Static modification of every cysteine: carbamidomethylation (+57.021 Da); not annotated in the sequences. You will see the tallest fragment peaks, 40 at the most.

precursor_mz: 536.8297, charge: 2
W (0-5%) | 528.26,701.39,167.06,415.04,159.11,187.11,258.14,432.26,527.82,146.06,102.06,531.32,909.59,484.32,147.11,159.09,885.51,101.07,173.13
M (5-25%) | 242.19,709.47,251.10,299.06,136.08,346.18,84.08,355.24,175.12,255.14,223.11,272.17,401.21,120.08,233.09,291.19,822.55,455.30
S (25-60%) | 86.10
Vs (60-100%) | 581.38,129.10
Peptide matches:
1. YSLKPLVPR (prob. 99%)
PTMs: none
Intensity explained: 63%
Cleavages seen: 7 of 8
Measured neutral mass: 1071.645 Da
Residues whose order the peaks leave open: L6-V7
Ions assigned:
  84.08 Imm-K-NH3
  86.10 Imm-L/I
  136.08 Imm-Y
  175.12 y1
  223.11 a2
  233.09 b2-H2O
  242.19 int LK
  251.10 b2
  255.14 y2-NH3
  272.17 y2
  291.19 y5²⁺
  346.18 b3-H2O
  355.24 y6²⁺
  455.30 y8²⁺
  484.32 y4
  527.82 parent-H2O²⁺
  581.38 y5
  709.47 y6
  822.55 y7
  909.59 y8

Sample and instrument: Sample details: organism: Frankia alni; strain: ACN14a. Enzyme: trypsin. What were the spectra measured on? Q Exactive HF.